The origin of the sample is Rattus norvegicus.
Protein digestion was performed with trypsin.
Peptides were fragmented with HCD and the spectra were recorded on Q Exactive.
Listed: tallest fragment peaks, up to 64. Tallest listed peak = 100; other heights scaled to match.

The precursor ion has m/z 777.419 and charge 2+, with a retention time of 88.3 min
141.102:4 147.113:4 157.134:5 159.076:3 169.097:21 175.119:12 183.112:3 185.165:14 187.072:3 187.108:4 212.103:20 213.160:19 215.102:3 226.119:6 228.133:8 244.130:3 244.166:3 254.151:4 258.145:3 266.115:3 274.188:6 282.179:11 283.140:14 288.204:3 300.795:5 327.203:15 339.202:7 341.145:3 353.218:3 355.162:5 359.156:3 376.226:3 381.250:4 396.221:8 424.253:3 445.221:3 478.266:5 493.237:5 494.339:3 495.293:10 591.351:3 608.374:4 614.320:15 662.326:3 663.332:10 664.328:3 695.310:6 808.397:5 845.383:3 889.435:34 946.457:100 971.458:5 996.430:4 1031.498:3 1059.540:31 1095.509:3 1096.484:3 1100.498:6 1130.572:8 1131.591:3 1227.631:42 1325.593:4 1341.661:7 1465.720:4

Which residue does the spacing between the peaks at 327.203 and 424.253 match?
Measured gap 97.050 versus residue mass 97.053: a match to proline (P).

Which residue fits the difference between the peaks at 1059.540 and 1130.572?
Difference 71.032, in line with alanine (A) (residue mass 71.037).

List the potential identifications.
VLNPAIGPEGLSGSSR
Estimated probability: 99%
Lower-ranked matches: nothing close

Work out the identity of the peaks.
175.119 = y1 +R, 493.237 = y5, 663.332 = y7 +GL, 889.435 = y9 +PE, 445.221 = y9²⁺, 946.457 = y10 +G, 1059.540 = y11 +I, 1130.572 = y12 +A, 1227.631 = y13 +P, 614.320 = y13²⁺, 1341.661 = y14 +N, 213.160 = b2 +VL, 327.203 = b3 +N, 424.253 = b4 +P, 495.293 = b5 +A, 608.374 = b6 +I, 662.326 = y14-H2O²⁺, 478.266 = b5-NH3, 591.351 = b6-NH3, 1131.591 = b12-NH3, 185.165 = a2, 141.102 = internal PA-CO, 159.076 = internal EG-CO, 169.097 = internal PA, 187.072 = internal EG, 212.103 = internal NP, 228.133 = internal LN, 258.145 = internal GLS, 282.179 = internal PAI, 283.140 = internal NPA, 339.202 = internal PAIG, 341.145 = internal GPEG, 396.221 = internal LNPA

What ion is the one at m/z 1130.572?
m/z: 1130.572 | Ion: y12 | Description: the last 12 residues (AIGPEGLSGSSR), charge 1+

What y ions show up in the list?
y1, y5, y7, y9, y10, y11, y12, y13 and y14.